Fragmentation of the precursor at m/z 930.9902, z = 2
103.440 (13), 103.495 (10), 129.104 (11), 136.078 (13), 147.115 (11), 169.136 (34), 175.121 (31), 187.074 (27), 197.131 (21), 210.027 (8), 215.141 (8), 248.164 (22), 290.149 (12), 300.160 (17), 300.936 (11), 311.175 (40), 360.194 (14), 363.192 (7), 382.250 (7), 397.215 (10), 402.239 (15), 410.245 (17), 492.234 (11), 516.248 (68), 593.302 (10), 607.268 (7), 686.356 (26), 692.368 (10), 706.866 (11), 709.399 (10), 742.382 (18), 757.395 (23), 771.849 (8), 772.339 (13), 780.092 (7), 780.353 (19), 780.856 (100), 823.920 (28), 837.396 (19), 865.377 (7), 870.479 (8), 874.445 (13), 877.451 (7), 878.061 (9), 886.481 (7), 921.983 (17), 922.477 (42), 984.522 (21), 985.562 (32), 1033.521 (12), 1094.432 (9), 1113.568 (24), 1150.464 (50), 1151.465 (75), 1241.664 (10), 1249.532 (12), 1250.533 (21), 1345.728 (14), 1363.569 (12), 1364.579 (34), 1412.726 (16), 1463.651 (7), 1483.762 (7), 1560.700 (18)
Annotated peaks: 175.121 = y1 +R, 290.149 = y2 +D, 516.248 = y4 +PE, 686.356 = y6 +GL, 757.395 = y7 +A, 870.479 = y8 +L, 984.522 = y9 +N, 1113.568 = y10 +E, 1241.664 = y11 +K, 1412.726 = y13 +GN, 706.866 = y13 2+, 1483.762 = y14 +A, 742.382 = y14 2+, 823.920 = y15 2+ +Y, 874.445 = y16 2+ +T, 215.141 = b2 +LT, 877.451 = b8, 1345.728 = b13, 197.131 = b2-H2O, 360.194 = b3-H2O, 921.983 = p-H2O 2+, 922.477 = p-NH3 2+, 136.078 = Imm-Y
Sequences that fit:
- LTYAGNKENLAGLPEDR	very high
Formula: C80H129N23O28 | Stretches of unproven order: G5-N6, G12-L13, P14-E15
Further peaks fit a co-eluting peptide: GELPVNVGNDEQDEDTK/2 at m/z 929.93, with 147.115 = y1, 187.074 = b2, 248.164 = y2, 300.160 = b3, 363.192 = y3, 397.215 = b4, 492.234 = y4, 607.268 = y5, 709.399 = b7, 1150.464 = y10, 1249.532 = y11, 1363.569 = y12

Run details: Proteolytic enzyme: trypsin. Data were collected with HCD fragmentation on Q Exactive HF-X.